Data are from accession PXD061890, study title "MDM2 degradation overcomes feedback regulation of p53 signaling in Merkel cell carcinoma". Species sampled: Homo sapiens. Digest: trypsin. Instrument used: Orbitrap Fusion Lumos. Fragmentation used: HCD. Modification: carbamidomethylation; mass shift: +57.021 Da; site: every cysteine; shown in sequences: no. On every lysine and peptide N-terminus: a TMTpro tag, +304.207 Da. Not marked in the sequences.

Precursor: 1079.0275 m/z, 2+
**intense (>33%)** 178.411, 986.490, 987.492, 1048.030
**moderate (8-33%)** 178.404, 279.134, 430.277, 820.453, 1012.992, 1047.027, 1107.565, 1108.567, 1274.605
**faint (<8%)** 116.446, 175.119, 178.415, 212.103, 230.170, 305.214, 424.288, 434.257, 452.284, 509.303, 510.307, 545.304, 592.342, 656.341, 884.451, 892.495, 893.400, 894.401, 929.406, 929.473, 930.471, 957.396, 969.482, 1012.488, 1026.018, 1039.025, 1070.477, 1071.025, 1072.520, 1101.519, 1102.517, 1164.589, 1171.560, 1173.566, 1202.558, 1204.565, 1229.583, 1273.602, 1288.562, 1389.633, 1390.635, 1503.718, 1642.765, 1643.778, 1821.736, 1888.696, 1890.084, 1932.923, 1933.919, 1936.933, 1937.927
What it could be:
1. FGM[+15.9949]LDATDGPGTEDAALR, secure
Modifications: oxidation on M3; Chemical formula: C85[13C]7H146N22[15N]2O33S; Share of listed intensity explained: 40%; Protein match: Myosin phosphatase Rho-interacting protein (MPRIP, Q6WCQ1)
Marked peaks:
ion	m/z
y1	175.119
y4	430.277
y5	545.304
y9	929.473
y10	986.490
y11	1101.519
y12	1202.558
y13	1273.602
b1	452.284
b2	509.303
b3	656.341
b5	884.451
b8	1171.560
b3-CH4SO	592.342
b5-CH4SO	820.453
b8-CH4SO	1107.565
b9-CH4SO	1164.589
a1	424.288
prec-CH4SO^2	1047.027
int GPG	212.103
whole tag	305.214
y10 iso1	987.492
y11 iso1	1102.517
b8-CH4SO iso1	1108.567